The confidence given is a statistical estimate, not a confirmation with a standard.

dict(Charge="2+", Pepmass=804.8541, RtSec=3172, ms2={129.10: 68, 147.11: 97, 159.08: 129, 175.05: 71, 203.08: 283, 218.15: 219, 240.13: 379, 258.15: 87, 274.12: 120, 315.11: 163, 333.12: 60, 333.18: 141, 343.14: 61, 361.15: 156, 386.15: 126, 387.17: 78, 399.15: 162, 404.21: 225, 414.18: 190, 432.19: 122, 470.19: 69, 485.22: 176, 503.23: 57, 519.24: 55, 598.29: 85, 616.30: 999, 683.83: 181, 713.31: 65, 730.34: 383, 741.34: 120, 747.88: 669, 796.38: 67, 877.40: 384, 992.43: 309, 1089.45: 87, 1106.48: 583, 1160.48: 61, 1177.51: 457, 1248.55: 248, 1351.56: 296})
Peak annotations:
| m/z | ion |
|---|---|
| 147.11 | y1 |
| 218.15 | y2 |
| 333.18 | y3 |
| 404.21 | y4 |
| 519.24 | y5 |
| 616.30 | y6 |
| 730.34 | y7 |
| 877.40 | y8 |
| 992.43 | y9 |
| 1106.48 | y10 |
| 1177.51 | y11 |
| 1248.55 | y12 |
| 1351.56 | y13 |
| 159.08 | b2 |
| 258.15 | b3 |
| 361.15 | b4 |
| 432.19 | b5 |
| 503.23 | b6 |
| 129.10 | y1-H2O |
| 598.29 | y6-H2O |
| 713.31 | y7-NH3 |
| 1089.45 | y10-NH3 |
| 1160.48 | y11-NH3 |
| 240.13 | b3-H2O |
| 343.14 | b4-H2O |
| 414.18 | b5-H2O |
| 485.22 | b6-H2O |
| 175.05 | int. CA |
| 203.08 | int. VC |
| 274.12 | int. VCA |
| 399.15 | int. PDAD |
| 470.19 | int. PDADA |
Candidate peptides: {"GTVCAANDFNPDADAK": 0.99}
PTMs: none | Backbone bonds with an ion: 14 of 15 | Residues the ladder does not order: G1-T2

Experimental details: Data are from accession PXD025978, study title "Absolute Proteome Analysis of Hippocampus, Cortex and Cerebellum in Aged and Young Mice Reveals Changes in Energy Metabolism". The sample was obtained from Mus musculus. Experimental condition: strain: C57BL/10J; extract: SDS lysate, MED FASP LysC and trypsin digest. For digestion, trypsin was used. Instrument and fragmentation method: Q Exactive HF, HCD.